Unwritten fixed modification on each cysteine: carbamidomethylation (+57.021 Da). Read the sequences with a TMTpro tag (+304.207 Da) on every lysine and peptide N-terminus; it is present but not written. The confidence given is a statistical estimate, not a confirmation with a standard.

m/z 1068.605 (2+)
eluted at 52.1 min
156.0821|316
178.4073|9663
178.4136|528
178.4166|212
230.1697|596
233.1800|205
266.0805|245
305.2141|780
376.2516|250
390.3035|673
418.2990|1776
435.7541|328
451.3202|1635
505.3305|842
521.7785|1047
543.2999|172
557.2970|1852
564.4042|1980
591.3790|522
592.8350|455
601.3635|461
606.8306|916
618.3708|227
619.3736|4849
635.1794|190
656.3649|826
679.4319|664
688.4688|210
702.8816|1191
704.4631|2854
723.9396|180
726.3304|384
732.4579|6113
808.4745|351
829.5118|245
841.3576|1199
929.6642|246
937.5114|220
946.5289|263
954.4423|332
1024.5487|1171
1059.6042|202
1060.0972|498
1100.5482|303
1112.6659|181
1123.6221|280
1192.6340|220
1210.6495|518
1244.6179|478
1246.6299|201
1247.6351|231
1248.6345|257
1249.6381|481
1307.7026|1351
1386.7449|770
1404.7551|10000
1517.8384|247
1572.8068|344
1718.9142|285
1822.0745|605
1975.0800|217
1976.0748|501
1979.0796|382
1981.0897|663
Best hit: LSNIPPSVSEEDLK
Match confidence: near certain, 99%
Formula: C82[13C]14H160N18[15N]4O31
Monoisotopic mass: 2135.1971 Da
Explained intensity: 62%
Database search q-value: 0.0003
Measured neutral mass: 2135.195 Da
Residues the ladder does not order: none
Annotation:
1404.7551 y10
732.4579 b4
619.3736 b3
704.4631 a4
564.4042 y2
418.2990 b1
451.3202 y1
1307.7026 y9
702.8816 y10 2+
1024.5487 y6
505.3305 b2
305.2141 whole tag
1386.7449 y10-H2O
390.3035 a1
679.4319 y3
591.3790 a3
1210.6495 y8
1060.0972 p-NH3 2+
601.3635 b3-H2O
808.4745 y4
1572.8068 b12
1718.9142 y13
1123.6221 y7
1517.8384 y11
829.5118 b5
1192.6340 y8-H2O
937.5114 y5
1059.6042 p-H2O 2+
1112.6659 b8

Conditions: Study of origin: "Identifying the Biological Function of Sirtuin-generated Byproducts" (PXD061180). Derived from Homo sapiens. Recorded for this sample: strain: HCT116; material: cell lysate; extract: soluble fraction after 48-58 °C heat gradient; multiplexed treatments: water control, O-acetyl-ADP-ribose, ADP-ribose, nicotinamide, NAD, AMP (1 mM each). The digest was prepared with trypsin. Instrument and fragmentation method: Orbitrap Fusion Lumos, HCD.